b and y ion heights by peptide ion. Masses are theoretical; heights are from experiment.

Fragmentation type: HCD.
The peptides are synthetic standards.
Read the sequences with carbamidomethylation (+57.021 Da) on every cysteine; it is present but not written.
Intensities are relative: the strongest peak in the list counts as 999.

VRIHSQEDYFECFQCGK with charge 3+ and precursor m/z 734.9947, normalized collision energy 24
147.11 113 y1
204.13 115 y2
361.21 132 b6++
364.16 295 y3
400.16 105 y6++
425.73 250 b7++
464.69 46 y7++
483.24 999 b8++
492.22 170 y4
506.32 204 b4
538.22 131 y8++
564.78 718 b9++
619.75 51 y9++
638.31 372 b10++
639.29 319 y5
702.83 464 b11++
782.85 201 b12++
799.32 518 y6
850.45 50 b7
920.41 185 b14++
928.37 526 y7
965.48 196 b8
1000.42 83 b15++
1028.94 50 b16++
1075.43 355 y8
1128.54 197 b9
1238.50 125 y9
1275.61 58 b10
1353.52 49 y10

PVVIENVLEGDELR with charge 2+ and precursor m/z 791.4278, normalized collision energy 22
175.12 180 y1
197.13 820 b2
288.20 112 y2
296.20 959 b3
409.28 378 b4
417.25 168 y3
538.32 347 b5
587.29 69 y10++
589.29 650 y5
652.37 192 b6
693.37 123 y12++
718.34 545 y6
751.43 551 b7
831.42 999 y7
864.52 236 b8
930.49 196 y8
993.56 275 b9
1044.53 526 y9
1173.57 497 y10
1286.66 447 y11
1294.65 98 b12
1385.73 555 y12

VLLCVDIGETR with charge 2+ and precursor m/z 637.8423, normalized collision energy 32
175.12 64 y1
213.16 950 b2
276.17 248 y2
326.24 118 b3
405.21 33 y3
462.23 316 y4
475.22 96 y8++
486.27 46 b4
531.77 45 y9++
575.31 553 y5
585.34 9 b5
588.31 8 y10++
690.34 698 y6
700.37 19 b6
789.41 709 y7
949.44 999 y8
1062.52 750 y9
1175.61 47 y10

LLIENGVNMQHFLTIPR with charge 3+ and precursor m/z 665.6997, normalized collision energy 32
175.12 111 y1
227.18 999 b2
272.17 500 y2
385.26 129 y3
442.26 59 y7++
486.30 252 y4
599.39 236 y5
628.83 237 y10++
678.37 105 y11++
706.88 338 y12++
746.46 319 y6
755.40 129 b13++
763.90 472 y13++
828.42 576 y14++
883.51 456 y7
884.96 466 y15++
1011.57 174 y8
1142.61 129 y9
1256.66 272 y10

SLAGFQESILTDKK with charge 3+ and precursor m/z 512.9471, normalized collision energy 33
138.11 6 y2++
147.11 169 y1
201.12 999 b2
246.14 3 y4++
272.16 92 b3
275.21 567 y2
302.69 27 y5++
329.18 25 b4
359.23 10 y6++
390.23 166 y3
402.74 17 y7++
467.27 9 y8++
476.25 25 b5
491.28 357 y4
531.30 157 y9++
604.37 400 y5
604.83 217 y10++
633.34 380 y11++
668.86 837 y12++
717.45 134 y6
725.40 16 y13++
733.35 39 b7
804.48 369 y7
820.38 7 b8
933.53 391 y8
1046.55 7 b10
1061.58 129 y9
1208.65 20 y10
1265.67 11 y11

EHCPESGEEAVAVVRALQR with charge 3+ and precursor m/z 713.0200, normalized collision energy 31
175.12 38 y1
267.11 198 b2
427.14 161 b3
541.84 27 y10++
606.36 24 y11++
699.40 83 y13++
742.91 113 y14++
807.43 40 y15++
855.96 999 y16++
935.98 436 y17++